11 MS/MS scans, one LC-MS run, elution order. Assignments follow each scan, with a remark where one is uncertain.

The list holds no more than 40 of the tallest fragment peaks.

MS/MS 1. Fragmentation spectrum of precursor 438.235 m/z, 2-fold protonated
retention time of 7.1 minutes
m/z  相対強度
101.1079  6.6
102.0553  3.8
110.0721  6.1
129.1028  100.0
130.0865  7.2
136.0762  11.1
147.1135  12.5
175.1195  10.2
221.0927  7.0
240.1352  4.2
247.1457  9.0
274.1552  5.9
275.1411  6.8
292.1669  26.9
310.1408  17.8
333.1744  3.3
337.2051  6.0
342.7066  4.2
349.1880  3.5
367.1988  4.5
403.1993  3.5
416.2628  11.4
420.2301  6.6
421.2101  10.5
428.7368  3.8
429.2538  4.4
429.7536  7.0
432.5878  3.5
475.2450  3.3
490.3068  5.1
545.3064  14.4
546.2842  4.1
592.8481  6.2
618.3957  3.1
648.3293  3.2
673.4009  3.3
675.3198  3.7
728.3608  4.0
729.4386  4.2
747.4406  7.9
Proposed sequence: SDKEGIAR - highly likely, 85% / another sequence or form - less likely, 15%
Peak annotations:
y5 545.3064
y4 416.2628
y1 175.1195
Imm-K 101.1079
y6^2 337.2051
Imm-E 102.0553
y6 673.4009

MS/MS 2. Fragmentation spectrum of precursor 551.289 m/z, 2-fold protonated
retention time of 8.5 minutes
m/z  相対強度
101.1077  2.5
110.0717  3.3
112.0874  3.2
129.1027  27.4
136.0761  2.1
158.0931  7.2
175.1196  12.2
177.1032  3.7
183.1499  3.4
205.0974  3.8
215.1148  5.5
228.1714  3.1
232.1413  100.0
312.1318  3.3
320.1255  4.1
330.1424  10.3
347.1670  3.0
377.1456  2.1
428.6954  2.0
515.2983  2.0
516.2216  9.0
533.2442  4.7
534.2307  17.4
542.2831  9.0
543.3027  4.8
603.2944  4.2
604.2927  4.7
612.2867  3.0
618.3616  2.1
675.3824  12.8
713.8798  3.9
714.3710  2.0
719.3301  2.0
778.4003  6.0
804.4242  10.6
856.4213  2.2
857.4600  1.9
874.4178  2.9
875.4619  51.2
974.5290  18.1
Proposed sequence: RDGGRRDGGR - less likely, 25% / RDGGRRGDGR - less likely, 15% / another sequence or form - about even, 60%
Peak annotations for the first candidate:
y2 232.1413
y1 175.1196
b5 542.2831
y1-NH3 158.0931
y2-NH3 215.1148
b3-NH3 312.1318
Imm-R-NH3 112.0874
Another precursor seems to contribute: KVAEGTASIAR (2+), giving b2 228.1714, y6 618.3616, y7 675.3824, y8 804.4242, y9 875.4619, y10 974.5290

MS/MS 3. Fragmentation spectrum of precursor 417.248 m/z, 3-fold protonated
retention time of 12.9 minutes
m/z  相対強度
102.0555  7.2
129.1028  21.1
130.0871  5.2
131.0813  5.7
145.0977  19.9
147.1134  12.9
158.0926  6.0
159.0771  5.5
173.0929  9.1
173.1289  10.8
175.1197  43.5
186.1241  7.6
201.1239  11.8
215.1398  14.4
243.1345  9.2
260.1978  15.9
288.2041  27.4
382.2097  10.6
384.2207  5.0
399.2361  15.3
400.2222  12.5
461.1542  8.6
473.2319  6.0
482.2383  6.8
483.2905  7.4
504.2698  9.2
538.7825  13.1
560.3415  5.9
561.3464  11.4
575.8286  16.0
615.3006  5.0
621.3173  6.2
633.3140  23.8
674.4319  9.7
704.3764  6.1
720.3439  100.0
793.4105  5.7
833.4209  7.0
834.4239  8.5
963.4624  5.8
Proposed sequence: SARYVLKGDLK - more likely than not, 80% / another sequence or form - less likely, 20%
Peak annotations:
y1-H2O 129.1028
y2 260.1978
y1 147.1134
b3^2 158.0926
y5 560.3415
a2 131.0813
b2 159.0771
y1-NH3 130.0871

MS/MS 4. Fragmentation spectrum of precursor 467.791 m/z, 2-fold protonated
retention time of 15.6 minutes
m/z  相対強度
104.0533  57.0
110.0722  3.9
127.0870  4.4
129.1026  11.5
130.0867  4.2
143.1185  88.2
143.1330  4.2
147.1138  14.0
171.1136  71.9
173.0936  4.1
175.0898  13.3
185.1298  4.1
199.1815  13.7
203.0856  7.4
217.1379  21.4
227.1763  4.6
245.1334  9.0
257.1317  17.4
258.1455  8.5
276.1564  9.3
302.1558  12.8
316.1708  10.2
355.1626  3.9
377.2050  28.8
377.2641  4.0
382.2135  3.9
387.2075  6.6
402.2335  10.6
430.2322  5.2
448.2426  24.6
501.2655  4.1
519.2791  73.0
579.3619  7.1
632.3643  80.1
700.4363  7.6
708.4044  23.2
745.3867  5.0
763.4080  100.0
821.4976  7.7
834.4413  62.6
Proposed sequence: LIERIYK - more likely than not, 80% / another sequence or form - less likely, 20%
Peak annotations:
y5 708.4044
y1 147.1138
a2 199.1815
y1-H2O 129.1026
y6 821.4976
y4 579.3619
b2 227.1763
y1-NH3 130.0867

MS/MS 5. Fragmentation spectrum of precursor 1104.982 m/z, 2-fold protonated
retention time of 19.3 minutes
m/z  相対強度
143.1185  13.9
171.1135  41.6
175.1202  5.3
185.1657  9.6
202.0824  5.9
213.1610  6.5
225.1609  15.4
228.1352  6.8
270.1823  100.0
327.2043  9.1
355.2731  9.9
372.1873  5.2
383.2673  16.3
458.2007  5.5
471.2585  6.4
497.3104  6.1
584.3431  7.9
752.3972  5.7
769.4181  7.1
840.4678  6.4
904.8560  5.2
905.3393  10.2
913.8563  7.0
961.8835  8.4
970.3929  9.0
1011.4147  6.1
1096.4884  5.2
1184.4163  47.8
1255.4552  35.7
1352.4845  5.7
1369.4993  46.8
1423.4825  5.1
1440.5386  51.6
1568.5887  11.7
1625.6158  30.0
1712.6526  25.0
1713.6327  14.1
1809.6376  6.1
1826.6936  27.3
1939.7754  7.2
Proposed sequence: unidentified

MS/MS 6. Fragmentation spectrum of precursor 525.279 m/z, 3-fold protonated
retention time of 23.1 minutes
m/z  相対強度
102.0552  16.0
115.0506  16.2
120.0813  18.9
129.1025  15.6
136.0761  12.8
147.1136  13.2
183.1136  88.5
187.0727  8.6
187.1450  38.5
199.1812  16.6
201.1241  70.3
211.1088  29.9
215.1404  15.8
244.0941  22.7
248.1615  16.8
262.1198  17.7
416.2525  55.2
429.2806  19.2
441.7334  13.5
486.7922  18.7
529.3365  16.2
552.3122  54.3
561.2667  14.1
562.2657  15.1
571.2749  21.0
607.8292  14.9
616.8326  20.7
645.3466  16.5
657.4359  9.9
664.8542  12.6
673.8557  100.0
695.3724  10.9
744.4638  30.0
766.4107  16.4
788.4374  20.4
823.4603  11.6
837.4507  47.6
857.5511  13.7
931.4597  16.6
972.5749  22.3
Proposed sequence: no reliable match

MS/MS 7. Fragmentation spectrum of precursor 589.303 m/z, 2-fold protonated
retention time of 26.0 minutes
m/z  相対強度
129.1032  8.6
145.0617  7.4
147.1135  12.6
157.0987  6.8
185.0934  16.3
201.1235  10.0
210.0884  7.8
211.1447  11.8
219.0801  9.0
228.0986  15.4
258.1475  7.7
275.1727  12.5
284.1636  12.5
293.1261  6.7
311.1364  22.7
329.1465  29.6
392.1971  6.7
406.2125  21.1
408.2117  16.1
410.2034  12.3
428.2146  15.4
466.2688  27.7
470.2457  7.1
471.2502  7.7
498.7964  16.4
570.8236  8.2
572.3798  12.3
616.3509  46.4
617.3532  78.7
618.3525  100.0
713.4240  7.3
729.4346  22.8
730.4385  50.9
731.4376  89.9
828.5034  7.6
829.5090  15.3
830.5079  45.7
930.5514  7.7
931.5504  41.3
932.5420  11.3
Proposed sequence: DMPFDPSKIK - about even, 55% / another sequence or form - about even, 45%
Peak annotations:
y8^2 466.2688
y1 147.1135
y5 572.3798
a2 219.0801
y1-H2O 129.1032
Another precursor seems to contribute: GSTTVLPIMQK (2+), giving b2 145.0617, y2 275.1727, y3 406.2125, y5 616.3509, y6 729.4346, y7 828.5034

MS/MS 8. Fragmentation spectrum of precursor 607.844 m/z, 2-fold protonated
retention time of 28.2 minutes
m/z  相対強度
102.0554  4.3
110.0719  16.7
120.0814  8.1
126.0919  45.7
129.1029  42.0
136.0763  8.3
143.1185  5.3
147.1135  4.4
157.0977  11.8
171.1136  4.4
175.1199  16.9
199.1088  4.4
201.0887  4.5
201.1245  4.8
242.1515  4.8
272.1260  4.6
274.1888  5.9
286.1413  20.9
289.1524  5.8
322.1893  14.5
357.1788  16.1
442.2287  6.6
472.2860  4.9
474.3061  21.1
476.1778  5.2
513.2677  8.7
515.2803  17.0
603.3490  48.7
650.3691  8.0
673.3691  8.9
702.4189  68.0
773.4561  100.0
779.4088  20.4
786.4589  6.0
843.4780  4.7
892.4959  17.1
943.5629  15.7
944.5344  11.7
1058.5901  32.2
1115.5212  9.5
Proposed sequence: GVDK(+42.01)AVESLVR - almost certain, 99%
Peak annotations:
y7 773.4561
y6 702.4189
y5 603.3490
Imm-K(ac)-NH3 126.0919
a2 129.1029
y9 1058.5901
y4 474.3061
internal DK(+42.01) 286.1413
y1 175.1199
internal DK(+42.01)A 357.1788
y8 943.5629
b2 157.0977
b5 513.2677
b4 442.2287
y2 274.1888
Imm-K(ac) 143.1185
y8^2 472.2860
internal SL 201.1245
internal K(+42.01)A 242.1515
b3 272.1260
internal AV 171.1136
Imm-E 102.0554

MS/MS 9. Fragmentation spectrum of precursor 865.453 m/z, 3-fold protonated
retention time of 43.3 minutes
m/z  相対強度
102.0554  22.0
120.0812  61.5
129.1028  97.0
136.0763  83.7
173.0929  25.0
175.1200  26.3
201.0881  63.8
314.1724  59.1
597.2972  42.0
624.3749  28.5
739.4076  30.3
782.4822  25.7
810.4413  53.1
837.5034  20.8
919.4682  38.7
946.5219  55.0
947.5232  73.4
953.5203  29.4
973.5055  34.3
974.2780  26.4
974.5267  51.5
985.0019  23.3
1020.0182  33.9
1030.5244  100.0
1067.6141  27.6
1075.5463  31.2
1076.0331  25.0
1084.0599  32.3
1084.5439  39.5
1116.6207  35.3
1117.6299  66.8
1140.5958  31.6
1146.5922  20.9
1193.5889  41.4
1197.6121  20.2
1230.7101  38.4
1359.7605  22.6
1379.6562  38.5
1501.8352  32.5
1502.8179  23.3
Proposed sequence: unknown
Seems to contain ions of: EALLQAAKELFGEYGYADTTFKK (3+), giving b2 201.0881, b3 314.1724, y5 624.3749, y7 810.4413, y8 973.5055, y9 1030.5244, b10 1067.6141, y10 1193.5889, y12 1379.6562

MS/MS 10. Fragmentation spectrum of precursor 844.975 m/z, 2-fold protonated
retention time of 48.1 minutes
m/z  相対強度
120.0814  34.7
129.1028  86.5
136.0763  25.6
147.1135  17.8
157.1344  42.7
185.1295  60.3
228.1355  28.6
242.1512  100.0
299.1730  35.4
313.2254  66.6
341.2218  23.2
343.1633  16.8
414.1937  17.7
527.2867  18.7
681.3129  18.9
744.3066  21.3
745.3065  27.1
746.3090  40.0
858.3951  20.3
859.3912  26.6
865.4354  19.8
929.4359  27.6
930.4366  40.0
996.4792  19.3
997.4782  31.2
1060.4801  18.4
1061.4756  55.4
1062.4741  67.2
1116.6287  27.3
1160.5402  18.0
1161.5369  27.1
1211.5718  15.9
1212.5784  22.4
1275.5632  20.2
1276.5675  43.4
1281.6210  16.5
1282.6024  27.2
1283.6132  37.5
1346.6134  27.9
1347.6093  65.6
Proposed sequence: no peptide assigned

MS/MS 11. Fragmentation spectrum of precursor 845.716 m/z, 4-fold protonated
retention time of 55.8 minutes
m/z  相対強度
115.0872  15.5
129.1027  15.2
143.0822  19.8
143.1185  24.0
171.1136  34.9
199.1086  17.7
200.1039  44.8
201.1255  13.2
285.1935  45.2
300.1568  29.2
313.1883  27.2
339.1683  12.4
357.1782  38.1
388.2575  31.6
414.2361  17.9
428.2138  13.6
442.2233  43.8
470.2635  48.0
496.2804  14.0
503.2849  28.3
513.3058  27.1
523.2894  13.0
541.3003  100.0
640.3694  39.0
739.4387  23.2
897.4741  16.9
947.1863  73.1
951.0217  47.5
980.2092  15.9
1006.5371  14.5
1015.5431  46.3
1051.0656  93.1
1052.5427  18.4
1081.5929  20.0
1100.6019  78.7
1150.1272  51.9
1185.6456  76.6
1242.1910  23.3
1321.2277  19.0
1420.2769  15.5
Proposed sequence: no reliable match

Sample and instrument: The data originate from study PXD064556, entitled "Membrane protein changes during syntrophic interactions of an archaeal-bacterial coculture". Species in the dataset: Nitratidesulfovibrio vulgaris str. Hildenborough and Methanococcus maripaludis S2. Conditions of this sample: material: whole cells; medium: CCMA medium, anaerobic, 37 °C; time: stationary phase. Enzymatic digestion was performed using trypsin. Fragment spectra were generated by HCD and measured on Orbitrap Exploris 480.